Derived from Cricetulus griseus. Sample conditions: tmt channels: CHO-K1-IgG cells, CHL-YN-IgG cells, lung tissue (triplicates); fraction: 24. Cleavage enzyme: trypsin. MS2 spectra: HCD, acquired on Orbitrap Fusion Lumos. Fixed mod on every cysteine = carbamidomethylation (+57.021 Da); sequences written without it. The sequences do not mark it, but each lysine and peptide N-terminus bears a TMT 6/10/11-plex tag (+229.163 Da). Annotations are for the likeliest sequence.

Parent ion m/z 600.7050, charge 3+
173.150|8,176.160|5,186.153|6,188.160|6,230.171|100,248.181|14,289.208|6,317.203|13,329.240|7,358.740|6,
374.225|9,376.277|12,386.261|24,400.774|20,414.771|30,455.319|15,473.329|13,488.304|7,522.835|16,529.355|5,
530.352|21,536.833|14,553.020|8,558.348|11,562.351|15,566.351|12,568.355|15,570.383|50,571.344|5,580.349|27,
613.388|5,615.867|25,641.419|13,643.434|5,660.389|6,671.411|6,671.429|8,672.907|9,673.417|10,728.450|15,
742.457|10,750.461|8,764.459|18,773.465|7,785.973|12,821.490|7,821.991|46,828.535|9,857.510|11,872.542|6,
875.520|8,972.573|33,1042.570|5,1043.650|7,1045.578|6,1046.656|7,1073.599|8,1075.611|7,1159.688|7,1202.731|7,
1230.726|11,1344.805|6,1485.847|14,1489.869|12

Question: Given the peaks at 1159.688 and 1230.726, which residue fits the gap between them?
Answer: The peaks are 71.038 apart, matching alanine (A) with residue mass 71.037.

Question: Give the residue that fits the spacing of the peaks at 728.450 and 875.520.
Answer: Delta = 147.070; match: phenylalanine (F) (residue mass 147.068).

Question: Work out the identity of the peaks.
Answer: 473.329 (y2), 570.383 (y3), 641.419 (y4), 728.450 (y5), 875.520 (y6), 972.573 (y7), 742.457 (y10(2+)), 317.203 (b1), 374.225 (b2), 828.535 (b4), 414.771 (b4(2+)), 536.833 (b6(2+)), 1159.688 (b7), 580.349 (b7(2+)), 1230.726 (b8), 615.867 (b8(2+)), 455.319 (y2-H2O), 857.510 (y6-H2O), 571.344 (b7-H2O(2+)), 289.208 (a1), 1202.731 (a8), 613.388 (int. SAPK), 230.171 (tag ion)

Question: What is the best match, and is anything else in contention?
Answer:
* SGPKPFSAPKP	99%

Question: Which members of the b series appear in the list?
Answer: b1, b2, b4, b6, b7 and b8.

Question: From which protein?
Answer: Adenylyl cyclase-associated protein (Cap1, G3HN88), residues 294 to 304.